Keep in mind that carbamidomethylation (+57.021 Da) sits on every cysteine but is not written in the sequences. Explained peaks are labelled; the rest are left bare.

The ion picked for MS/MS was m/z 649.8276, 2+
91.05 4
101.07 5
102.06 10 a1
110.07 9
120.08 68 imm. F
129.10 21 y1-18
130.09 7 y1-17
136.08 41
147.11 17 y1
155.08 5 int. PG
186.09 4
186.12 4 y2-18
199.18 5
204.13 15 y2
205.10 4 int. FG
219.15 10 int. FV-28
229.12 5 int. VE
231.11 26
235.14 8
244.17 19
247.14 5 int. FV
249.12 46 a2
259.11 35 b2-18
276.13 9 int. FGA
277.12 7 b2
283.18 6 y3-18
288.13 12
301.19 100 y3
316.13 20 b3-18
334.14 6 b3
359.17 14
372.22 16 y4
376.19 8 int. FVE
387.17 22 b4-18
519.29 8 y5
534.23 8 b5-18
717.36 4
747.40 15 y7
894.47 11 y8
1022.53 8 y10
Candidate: EFGAFVEFAPGK [99%]
Modifications: none
Formula: C63H87N13O17
Intensity explained: 77%
Cleavages seen: 9 of 11
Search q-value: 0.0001
Protein: Polyribonucleotide nucleotidyltransferase (pnp, C7GDJ9)
Residues: 657-668
Taxon: Roseburia intestinalis
Residues the ladder does not order: E1-F2, V6-E7

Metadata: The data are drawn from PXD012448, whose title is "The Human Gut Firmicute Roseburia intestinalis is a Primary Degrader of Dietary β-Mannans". This one is from Roseburia intestinalis L1-82. Enzyme used for proteolysis: trypsin. Instrument and fragmentation method: Q Exactive, HCD.